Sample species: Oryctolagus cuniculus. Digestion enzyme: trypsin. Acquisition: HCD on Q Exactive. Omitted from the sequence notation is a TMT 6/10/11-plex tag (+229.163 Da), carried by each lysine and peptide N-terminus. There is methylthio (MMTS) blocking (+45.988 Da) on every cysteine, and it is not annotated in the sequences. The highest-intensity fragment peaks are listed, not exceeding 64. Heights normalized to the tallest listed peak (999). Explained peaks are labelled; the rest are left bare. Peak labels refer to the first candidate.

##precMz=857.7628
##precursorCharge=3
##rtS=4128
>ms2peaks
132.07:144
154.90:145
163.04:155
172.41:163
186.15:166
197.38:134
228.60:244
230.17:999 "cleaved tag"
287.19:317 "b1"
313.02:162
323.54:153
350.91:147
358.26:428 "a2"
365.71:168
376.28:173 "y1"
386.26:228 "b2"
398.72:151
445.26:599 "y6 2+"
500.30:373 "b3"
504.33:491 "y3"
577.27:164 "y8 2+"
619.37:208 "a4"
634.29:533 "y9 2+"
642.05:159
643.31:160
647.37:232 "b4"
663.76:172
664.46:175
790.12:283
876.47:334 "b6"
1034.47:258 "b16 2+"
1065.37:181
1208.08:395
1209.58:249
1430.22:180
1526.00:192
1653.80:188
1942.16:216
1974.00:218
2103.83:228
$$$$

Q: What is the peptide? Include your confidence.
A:
1. GVNFTQLSIDNCDRNDAGK - 99%

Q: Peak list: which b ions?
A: b1, b2, b3, b4, b6 and b16.

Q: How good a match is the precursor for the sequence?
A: Using the theoretical m/z of 857.7614, one obtains an error of +1.7 ppm.